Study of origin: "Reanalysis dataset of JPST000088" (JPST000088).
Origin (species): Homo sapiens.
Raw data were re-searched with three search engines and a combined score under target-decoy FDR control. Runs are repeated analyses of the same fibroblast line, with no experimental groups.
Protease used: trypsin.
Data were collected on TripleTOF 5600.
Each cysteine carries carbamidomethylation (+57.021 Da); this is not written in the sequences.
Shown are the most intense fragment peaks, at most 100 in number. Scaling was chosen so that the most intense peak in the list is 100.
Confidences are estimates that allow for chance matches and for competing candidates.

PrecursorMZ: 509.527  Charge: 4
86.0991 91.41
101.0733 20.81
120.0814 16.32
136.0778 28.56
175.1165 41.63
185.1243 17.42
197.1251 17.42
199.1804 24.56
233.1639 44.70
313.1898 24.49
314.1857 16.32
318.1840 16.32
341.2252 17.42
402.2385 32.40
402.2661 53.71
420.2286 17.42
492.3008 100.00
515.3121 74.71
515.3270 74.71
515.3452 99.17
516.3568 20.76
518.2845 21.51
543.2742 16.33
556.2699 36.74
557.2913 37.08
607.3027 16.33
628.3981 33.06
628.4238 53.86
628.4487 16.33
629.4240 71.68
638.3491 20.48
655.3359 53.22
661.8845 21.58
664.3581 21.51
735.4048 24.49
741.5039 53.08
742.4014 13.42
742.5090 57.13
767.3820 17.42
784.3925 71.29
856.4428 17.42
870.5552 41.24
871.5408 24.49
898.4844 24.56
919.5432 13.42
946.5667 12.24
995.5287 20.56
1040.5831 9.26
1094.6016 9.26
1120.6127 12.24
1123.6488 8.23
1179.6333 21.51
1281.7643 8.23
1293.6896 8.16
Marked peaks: y4 492.3008, imm L/I 86.0991, a2 233.1639, y1 175.1165, imm Y 136.0778, internal QLA 313.1898, b11 1179.6333, b9 995.5287, b12-H2O 2+ 638.3491, y7 856.4428, imm F 120.0814, b3 318.1840, y6 742.4014, b12 1293.6896
Sequence: LFGAVEHLQLANSYGLFR 90%
Modified residues: none | Calculated monoisotopic mass: 2034.0687 Da | Intensity explained: 27% | Backbone bonds with an ion: 6 of 17 | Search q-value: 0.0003 | Residues whose order the peaks leave open: L1-G3, A4-Q9, L10-A11, S13-Y14, G15-F17